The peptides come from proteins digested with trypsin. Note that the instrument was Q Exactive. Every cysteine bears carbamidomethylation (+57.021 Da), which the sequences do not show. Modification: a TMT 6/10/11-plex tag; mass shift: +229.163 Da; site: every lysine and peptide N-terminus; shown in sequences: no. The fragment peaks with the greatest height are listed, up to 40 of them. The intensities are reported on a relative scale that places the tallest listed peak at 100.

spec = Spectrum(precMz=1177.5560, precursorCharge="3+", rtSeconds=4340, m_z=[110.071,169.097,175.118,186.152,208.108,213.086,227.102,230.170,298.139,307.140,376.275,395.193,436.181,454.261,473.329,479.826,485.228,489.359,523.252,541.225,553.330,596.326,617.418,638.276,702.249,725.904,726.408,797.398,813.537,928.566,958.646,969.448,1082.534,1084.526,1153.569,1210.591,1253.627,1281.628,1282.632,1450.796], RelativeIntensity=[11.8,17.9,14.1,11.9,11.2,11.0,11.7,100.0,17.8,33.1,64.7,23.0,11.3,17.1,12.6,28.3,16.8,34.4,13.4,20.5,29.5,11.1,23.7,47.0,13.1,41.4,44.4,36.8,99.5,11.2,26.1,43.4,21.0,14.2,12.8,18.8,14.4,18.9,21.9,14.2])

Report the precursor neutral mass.
Neutral mass = 3 × (m/z − 1.00728) = 3529.646 Da.

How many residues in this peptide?
29 residues.

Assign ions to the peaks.
110.071 is Imm-H; 169.097 is internal-AP; 213.086 is internal-DP; 227.102 is internal-PE; 230.170 is intact tag; 298.139 is internal-PEA; 376.275 is y1; 395.193 is internal-PEAP; 454.261 is b2; 485.228 is b7²⁺; 489.359 is y2; 523.252 is internal-PPAEQ; 541.225 is internal-PAEQD; 553.330 is b3; 617.418 is y3; 638.276 is internal-PPAEQD; 725.904 is y11²⁺; 726.408 is y11²⁺ 13C; 797.398 is b5; 813.537 is y5; 928.566 is y6; 969.448 is b7; 1082.534 is b8; 1153.569 is b9; 1210.591 is b10; 1253.627 is a11; 1281.628 is b11; 1282.632 is b11 13C

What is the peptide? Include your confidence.
SHVEDGDIAGAPAS[Phospho]S[Phospho]PEAPPAEQDPVQLK (confidence 0.99)

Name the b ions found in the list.
b2, b3, b5, b7, b8, b9, b10 and b11.

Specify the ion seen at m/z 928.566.
It is y6 at m/z 928.566: the last 6 residues (DPVQLK), charge 1+.

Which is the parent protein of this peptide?
Ribosome-binding protein 1 (RRBP1, Q9P2E9), residues 1263 to 1291.